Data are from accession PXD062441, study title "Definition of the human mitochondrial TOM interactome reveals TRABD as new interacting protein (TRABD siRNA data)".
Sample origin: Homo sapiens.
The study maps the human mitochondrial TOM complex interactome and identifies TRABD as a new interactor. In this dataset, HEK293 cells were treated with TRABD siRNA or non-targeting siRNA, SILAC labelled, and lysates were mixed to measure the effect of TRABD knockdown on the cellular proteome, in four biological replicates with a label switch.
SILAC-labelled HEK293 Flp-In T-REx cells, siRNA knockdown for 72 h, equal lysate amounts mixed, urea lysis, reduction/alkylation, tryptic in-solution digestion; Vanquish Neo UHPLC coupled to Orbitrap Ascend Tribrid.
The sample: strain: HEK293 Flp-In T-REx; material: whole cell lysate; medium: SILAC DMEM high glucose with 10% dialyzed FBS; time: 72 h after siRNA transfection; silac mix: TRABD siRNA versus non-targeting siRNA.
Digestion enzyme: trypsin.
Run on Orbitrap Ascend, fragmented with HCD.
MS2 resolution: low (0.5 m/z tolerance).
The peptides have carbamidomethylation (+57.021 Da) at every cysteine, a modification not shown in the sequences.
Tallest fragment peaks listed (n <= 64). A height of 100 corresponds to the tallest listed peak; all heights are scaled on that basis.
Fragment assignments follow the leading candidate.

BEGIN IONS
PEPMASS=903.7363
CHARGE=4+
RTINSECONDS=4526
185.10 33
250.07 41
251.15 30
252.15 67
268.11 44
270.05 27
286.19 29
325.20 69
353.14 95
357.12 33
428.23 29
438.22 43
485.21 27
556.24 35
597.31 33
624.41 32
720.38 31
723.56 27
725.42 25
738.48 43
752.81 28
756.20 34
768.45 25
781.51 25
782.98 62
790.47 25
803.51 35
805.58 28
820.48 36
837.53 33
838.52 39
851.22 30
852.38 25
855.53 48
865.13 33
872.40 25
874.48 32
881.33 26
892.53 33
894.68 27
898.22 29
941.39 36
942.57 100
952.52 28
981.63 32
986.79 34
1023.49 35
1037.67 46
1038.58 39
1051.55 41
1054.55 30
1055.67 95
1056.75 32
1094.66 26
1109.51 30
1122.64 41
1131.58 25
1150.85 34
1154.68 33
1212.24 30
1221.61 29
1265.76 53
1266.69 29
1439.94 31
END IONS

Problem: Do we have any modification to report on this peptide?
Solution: Yes. The peptide carries the following: a heavy SILAC label on K13 and a heavy SILAC label on K32.

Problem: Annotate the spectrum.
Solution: {"252.15": "y2 +PK[Label:13C(6)15N(2)]", "353.14": "y3 +T", "855.53": "y7", "428.23": "y7++", "942.57": "y8 +S", "1055.67": "y9 +L", "1154.68": "y10 +V", "1439.94": "y13 +PST", "325.20": "b3 +NPI", "438.22": "b4 +L", "624.41": "b5 +W", "738.48": "b6 +N", "837.53": "b7 +V", "1023.49": "b9 +AD", "1122.64": "b10 +V", "1221.61": "b11 +V", "1051.55": "b18++", "1094.66": "a10", "720.38": "b6-H2O or y13++", "1056.75": "y9 M+1"}

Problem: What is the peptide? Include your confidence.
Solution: NPILWNVADVVIK[Label:13C(6)15N(2)]FPEEEAPSTVLSQNLFTPK[Label:13C(6)15N(2)] (99%)

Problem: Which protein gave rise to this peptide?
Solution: Dolichyl-diphosphooligosaccharide--protein glycosyltransferase subunit 2 (RPN2, P04844), residues 492 to 523.

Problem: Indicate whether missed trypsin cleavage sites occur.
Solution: None.

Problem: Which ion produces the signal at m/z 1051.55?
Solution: Peak at m/z 1051.55, assigned b18++: the first 18 residues (NPILWNVADVVIKFPEEE), charge 2+.

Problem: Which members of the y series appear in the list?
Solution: y2, y3, y7, y8, y9, y10 and y13.